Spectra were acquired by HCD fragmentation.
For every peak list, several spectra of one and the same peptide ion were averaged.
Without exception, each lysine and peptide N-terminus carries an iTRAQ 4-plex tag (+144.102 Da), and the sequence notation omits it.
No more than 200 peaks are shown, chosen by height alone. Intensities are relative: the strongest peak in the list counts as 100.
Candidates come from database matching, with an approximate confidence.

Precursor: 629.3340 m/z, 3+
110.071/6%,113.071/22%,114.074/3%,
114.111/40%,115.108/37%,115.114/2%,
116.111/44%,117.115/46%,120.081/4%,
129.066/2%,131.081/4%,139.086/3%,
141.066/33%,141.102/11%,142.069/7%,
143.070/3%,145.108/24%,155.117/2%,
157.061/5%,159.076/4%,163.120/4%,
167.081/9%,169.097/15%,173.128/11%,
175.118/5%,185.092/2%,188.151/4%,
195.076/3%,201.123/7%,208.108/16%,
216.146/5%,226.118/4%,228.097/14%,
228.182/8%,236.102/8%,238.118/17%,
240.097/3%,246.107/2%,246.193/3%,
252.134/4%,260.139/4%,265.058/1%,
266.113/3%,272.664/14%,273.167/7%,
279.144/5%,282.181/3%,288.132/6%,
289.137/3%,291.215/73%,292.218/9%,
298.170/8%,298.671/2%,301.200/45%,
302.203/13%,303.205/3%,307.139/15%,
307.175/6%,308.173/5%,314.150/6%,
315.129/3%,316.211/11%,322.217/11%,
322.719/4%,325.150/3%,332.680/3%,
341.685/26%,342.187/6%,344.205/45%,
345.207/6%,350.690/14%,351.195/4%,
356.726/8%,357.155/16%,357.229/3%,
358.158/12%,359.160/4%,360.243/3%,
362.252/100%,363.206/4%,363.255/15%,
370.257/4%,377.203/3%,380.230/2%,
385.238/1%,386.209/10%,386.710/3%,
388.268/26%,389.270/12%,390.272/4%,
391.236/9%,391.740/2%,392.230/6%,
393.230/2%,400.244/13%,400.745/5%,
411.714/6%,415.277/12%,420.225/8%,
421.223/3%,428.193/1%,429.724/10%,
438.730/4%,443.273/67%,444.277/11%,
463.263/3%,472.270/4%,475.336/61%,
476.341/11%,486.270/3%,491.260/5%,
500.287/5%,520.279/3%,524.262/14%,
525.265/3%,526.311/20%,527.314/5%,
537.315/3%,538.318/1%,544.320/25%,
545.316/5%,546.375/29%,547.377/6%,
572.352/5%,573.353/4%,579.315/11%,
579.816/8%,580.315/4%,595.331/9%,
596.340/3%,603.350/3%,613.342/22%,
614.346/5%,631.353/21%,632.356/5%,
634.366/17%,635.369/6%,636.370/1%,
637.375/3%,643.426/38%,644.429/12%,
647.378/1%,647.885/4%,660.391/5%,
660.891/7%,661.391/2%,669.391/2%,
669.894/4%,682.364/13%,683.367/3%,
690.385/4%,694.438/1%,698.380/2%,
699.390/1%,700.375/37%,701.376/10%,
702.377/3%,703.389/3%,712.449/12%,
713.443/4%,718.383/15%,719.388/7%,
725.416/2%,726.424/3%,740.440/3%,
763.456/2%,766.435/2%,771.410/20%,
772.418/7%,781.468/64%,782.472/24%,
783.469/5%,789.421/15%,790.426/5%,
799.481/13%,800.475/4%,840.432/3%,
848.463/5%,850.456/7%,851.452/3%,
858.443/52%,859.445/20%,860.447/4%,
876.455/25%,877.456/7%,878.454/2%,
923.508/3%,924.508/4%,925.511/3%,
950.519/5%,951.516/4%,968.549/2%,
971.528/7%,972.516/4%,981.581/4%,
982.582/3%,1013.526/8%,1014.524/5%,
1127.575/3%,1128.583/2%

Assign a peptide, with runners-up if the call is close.
AGAVTSSASLSS[Phospho]PALAK
Certainty: secure, 98%

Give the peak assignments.
y1 291.215 | y2 362.252 | y3 475.336 | y4 546.375 | y5 643.426 | y5++ 322.217 | b1 216.146 | b3 344.205 | b4 443.273 | b5 544.320 | b6 631.353 | b7 718.383 | b8 789.421 | b9 876.455 | y6-H3PO4 712.449 | y6-H3PO4++ 356.726 | y7-H3PO4 799.481 | y7-H3PO4++ 400.244 | b5-H2O 526.311 | b6-H2O 613.342 | b7-H2O 700.375 | b8-H2O 771.410 | b9-H2O 858.443 | b10-H2O 971.528 | a1 188.151 | a3 316.211 | a4 415.277 | a6 603.350 | a7 690.385 | a9 848.463 | internal-GA 129.066 | internal-SA-CO 131.081 | internal-SA-H2O 141.066 | internal-PA-CO 141.102 | internal-SA 159.076 | internal-PA 169.097 | internal-VT-CO 173.128 | internal-VT 201.123 | internal-SSA-H2O 228.097 | internal-SSA 246.107 | internal-S[Phospho]P 265.058 | internal-PAL 282.181 | cleaved tag 145.108 | reporter ion 114.111 | reporter ion 115.108 | reporter ion 115.114 | reporter ion 116.111 | reporter ion 117.115 | internal-SA-H2O isotope 142.069 | y1 isotope 292.218 | y5++ isotope 322.719 | b3 isotope 345.207 | y6-H3PO4++ isotope 357.229 | y2 isotope 363.255 | y7-H3PO4++ isotope 400.745 | b4 isotope 444.277 | y3 isotope 476.341 | b5-H2O isotope 527.314 | b5 isotope 545.316 | y4 isotope 547.377 | b6-H2O isotope 614.346 | b6 isotope 632.356 | y5 isotope 644.429 | b7-H2O isotope 701.376 | b7-H2O 2nd isotope 702.377 | b7-H2O 3rd isotope 703.389 | y6-H3PO4 isotope 713.443 | b7 isotope 719.388 | b8-H2O isotope 772.418 | b8 isotope 790.426 | y7-H3PO4 isotope 800.475 | b9-H2O isotope 859.445 | b9-H2O 2nd isotope 860.447 | b9 isotope 877.456 | b9 2nd isotope 878.454 | b10-H2O isotope 972.516

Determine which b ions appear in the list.
b1, b3, b4, b5, b6, b7, b8 and b9.